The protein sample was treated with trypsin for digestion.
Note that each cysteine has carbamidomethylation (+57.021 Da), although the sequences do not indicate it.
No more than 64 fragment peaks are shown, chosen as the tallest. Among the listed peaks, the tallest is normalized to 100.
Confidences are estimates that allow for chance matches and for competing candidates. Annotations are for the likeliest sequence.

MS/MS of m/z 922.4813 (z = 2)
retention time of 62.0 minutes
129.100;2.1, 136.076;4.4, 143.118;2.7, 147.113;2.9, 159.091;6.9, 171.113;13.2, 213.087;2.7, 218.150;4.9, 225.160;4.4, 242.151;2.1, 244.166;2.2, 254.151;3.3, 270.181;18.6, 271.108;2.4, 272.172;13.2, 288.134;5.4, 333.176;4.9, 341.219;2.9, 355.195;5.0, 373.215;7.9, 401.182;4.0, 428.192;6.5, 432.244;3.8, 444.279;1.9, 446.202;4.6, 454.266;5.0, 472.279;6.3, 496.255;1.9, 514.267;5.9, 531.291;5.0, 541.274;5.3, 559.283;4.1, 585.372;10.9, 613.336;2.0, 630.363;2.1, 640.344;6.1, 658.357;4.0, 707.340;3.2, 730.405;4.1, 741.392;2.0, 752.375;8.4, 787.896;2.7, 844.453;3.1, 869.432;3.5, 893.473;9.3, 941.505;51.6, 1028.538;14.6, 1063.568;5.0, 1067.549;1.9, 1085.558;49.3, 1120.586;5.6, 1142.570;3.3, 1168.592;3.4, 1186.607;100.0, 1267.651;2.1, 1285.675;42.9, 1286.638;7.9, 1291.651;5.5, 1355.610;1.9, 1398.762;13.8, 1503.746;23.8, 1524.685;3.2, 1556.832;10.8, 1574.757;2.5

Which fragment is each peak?
272.172 [y2 +PR]; 585.372 [y5 +VLT]; 844.453 [y8 +GSD]; 941.505 [y9 +P]; 1028.538 [y10 +S]; 1085.558 [y11 +G]; 1186.607 [y12 +T]; 1285.675 [y13 +V]; 1398.762 [y14 +L]; 1556.832 [y16 +GT]; 288.134 [b2 +WT]; 446.202 [b4 +GT]; 559.283 [b5 +L]; 658.357 [b6 +V]; 1067.549 [y11-H2O]; 1168.592 [y12-H2O]; 428.192 [b4-H2O]; 541.274 [b5-H2O]; 640.344 [b6-H2O]; 741.392 [b7-H2O]; 531.291 [a5]; 630.363 [a6]; 159.091 [immonium W]

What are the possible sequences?
#1 WTGTLVTGSPGSDVLTPR	almost certain, 99%
Probably mixed in: VAVAPDGNGGIYNALVDAK, 2+, precursor 922.48. Ions: 147.113 [y1]; 171.113 [b2]; 218.150 [y2]; 270.181 [b3]; 333.176 [y3]; 341.219 [b4]; 432.244 [y4]; 730.405 [y7]; 893.473 [y8]; 1503.746 [y15]